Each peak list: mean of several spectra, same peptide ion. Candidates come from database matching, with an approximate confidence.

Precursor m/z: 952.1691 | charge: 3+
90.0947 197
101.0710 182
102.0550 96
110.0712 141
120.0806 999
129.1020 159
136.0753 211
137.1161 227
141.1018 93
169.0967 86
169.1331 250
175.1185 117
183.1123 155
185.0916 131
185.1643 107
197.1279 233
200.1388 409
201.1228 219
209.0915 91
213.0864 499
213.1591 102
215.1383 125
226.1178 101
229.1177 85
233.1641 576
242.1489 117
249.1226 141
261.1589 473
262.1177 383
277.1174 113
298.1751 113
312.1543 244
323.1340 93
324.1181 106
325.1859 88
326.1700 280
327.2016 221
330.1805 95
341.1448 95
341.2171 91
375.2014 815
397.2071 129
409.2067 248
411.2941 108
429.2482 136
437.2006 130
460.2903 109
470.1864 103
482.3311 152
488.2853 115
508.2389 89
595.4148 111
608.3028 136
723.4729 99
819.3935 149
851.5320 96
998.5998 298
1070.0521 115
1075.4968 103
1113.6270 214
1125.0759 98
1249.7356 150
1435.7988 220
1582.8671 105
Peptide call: LFNLVQPDIAC(+58.01)FGEK(+8.01)DFQQLALIR(+10.01), 99%
PTMs: carboxymethylation on C11, a heavy SILAC label on K15 and a heavy SILAC label on R24
Formula: C118[13C]12H202N26[15N]6O37S
Matched intensity: 47%
Bond coverage: 13 of 23
Order not shown by the fragments: L1-F2, V5-C11, G13-E14, L22-R24
What each peak is:
120.0806 immonium F
375.2014 b3
233.1641 a2
261.1589 b2
998.5998 y8
326.1700 PDI internal
327.2016 NLV internal
1435.7988 y12
1113.6270 y9
101.0710 immonium Q
482.3311 y4
1249.7356 y10
397.2071 PDIA internal
488.2853 b4
595.4148 y5
460.2903 a4
411.2941 y3
1582.8671 y13
723.4729 y6
102.0550 immonium E
851.5320 y7
341.1448 QPD internal
341.2171 LVQ internal
325.1859 VQP internal

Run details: Sample species: Escherichia coli. Fragment ions were generated by HCD.